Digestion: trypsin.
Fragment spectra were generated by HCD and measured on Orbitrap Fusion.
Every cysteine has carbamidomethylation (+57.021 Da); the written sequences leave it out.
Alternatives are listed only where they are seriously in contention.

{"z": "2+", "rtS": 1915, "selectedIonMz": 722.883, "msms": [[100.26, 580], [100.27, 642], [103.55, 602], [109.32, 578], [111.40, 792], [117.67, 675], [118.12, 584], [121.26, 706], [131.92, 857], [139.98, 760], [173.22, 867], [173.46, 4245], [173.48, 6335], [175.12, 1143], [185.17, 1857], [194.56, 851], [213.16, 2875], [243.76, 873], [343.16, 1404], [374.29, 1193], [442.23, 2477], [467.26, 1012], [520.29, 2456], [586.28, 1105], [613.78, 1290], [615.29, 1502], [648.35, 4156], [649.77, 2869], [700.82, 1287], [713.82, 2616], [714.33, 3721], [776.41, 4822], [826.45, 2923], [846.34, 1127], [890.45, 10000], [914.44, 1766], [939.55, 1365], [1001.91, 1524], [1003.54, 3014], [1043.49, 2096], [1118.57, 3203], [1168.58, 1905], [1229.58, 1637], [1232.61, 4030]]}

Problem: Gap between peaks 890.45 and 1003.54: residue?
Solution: Spacing 113.09 -> leucine or isoleucine (L/I), residue mass 113.08.

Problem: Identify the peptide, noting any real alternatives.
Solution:
* VLNDLNQQVM(+15.99)VR (confident)

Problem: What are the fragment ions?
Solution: 175.12 [y1]; 185.17 [a2]; 213.16 [b2]; 343.16 [internal LND]; 442.23 [b4]; 520.29 [y4]; 648.35 [y5]; 776.41 [y6]; 890.45 [y7]; 1003.54 [y8]; 1118.57 [y9]; 1232.61 [y10]